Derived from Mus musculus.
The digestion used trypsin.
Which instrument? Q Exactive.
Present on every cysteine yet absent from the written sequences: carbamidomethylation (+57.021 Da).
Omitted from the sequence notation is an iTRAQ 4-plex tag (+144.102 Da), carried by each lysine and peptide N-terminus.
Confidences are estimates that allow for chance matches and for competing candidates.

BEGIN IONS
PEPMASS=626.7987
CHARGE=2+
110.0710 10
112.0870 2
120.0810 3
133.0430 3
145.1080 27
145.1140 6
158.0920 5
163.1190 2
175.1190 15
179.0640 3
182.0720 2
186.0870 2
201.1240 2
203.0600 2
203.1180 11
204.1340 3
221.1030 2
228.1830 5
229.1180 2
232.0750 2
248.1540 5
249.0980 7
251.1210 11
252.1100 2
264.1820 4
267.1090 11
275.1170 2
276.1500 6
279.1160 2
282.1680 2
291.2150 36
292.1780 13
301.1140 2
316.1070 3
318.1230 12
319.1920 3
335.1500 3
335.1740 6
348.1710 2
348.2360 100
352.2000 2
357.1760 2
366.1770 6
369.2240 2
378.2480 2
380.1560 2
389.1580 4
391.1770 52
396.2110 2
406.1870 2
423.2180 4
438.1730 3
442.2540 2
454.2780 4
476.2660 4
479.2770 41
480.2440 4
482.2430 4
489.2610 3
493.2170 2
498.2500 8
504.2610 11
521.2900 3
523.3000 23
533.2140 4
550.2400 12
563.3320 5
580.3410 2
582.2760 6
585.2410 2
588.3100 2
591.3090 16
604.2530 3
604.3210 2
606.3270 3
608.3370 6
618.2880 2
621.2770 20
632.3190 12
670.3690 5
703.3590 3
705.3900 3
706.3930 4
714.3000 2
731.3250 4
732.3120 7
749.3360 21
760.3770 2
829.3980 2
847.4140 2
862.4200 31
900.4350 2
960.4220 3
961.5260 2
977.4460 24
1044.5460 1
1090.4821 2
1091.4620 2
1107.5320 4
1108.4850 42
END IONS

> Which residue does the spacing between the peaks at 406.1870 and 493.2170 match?
The residue matching the gap of 87.0300 is serine (S), residue mass 87.0320.

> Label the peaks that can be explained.
175.1190 y1 | 335.1500 y2 | 406.1870 y3 | 493.2170 y4 | 550.2400 y5 | 621.2770 y6 | 749.3360 y7 | 862.4200 y8 | 977.4460 y9 | 276.1500 b1 | 391.1770 b2 | 504.2610 b3 | 632.3190 b4 | 703.3590 b5 | 760.3770 b6 | 847.4140 b7 | 158.0920 y1-NH3 | 318.1230 y2-NH3 | 389.1580 y3-NH3 | 533.2140 y5-NH3 | 267.1090 y5-NH3²⁺ | 604.2530 y6-NH3 | 731.3250 y7-H2O | 732.3120 y7-NH3 | 960.4220 y9-NH3 | 829.3980 b7-H2O | 900.4350 b8-H2O | 248.1540 a1 | 476.2660 a3 | 604.3210 a4 | 618.2880 precursor-NH3²⁺ | 357.1760 int DIQ | 112.0870 Imm-R-NH3 | 133.0430 Imm-C(cam) | 145.1080 intact tag

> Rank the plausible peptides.
  MDIQAGSACR [confident]